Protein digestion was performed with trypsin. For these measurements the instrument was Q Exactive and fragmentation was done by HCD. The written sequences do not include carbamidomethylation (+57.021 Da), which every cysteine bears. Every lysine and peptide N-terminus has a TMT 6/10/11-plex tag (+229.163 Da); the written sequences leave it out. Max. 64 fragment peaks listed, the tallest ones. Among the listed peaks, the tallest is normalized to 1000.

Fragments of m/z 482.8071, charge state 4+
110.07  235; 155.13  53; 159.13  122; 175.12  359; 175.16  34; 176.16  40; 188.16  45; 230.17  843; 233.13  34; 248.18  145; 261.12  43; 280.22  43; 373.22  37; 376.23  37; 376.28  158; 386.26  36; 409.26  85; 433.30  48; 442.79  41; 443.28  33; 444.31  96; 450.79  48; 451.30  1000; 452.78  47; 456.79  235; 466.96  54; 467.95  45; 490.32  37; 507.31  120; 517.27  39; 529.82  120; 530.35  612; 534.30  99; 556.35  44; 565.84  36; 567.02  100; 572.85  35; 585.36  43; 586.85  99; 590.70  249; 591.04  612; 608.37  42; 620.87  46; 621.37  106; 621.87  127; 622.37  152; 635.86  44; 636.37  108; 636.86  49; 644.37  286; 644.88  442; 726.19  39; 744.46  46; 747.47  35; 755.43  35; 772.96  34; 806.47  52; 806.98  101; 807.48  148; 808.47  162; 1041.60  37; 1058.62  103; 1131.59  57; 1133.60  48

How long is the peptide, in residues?
Residue count: 9.

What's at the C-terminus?
It is lysine (K).

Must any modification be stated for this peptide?
Nope.

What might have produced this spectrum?
KTESHKPGK, 0.99

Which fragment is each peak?
376.28 y1; 433.30 y2; 530.35 y3; 444.31 y4(2+); 556.35 y6(2+); 620.87 y7(2+); 409.26 b3(2+); 452.78 b4(2+); 1041.60 b5; 466.96 b6(3+); 110.07 Imm-H; 230.17 tag ion